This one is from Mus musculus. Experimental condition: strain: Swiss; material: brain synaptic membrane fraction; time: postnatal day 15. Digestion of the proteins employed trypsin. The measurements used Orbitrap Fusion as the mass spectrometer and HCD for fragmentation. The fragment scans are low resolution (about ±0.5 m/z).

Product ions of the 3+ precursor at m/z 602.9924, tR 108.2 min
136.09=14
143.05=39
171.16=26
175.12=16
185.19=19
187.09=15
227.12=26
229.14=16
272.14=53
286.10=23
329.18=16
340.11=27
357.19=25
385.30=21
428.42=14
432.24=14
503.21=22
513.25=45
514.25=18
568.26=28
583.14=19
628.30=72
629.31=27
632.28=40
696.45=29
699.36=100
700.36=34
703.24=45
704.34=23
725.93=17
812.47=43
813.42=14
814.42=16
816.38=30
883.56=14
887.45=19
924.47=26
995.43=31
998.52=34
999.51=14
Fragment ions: 175.12 is y(1) +R; 272.14 is y(2) +P; 385.30 is y(3) +L; 513.25 is y(4) +Q; 628.30 is y(5) +D; 699.36 is y(6) +A; 812.47 is y(7) +L; 883.56 is y(8) +A; 998.52 is y(9) +D; 725.93 is y(13)++; 229.14 is b(2) +LD; 286.10 is b(3) +G; 357.19 is b(4) +A; 583.14 is b(6) +PE; 696.45 is b(7) +L; 924.47 is b(9) +LD; 995.43 is b(10) +A; 329.18 is a(4); 514.25 is y(4) isotope; 629.31 is y(5) isotope; 700.36 is y(6) isotope; 813.42 is y(7) isotope; 999.51 is y(9) isotope
First choice: LDGAPELLDALADQLPR
Match confidence: confident, 99%
Other candidates: n/a
Modifications: none
Molecular formula: C79H131N21O27
Monoisotopic mass: 1805.9523 Da
Explained intensity: 63%
Bond coverage: 14 of 16
Source protein: Fibrinogen C domain-containing protein 1 (Fibcd1, A2AV25)
Species: Mus musculus
Precursor neutral mass: 1805.955 Da
Residues whose order the peaks leave open: L1-D2, P5-E6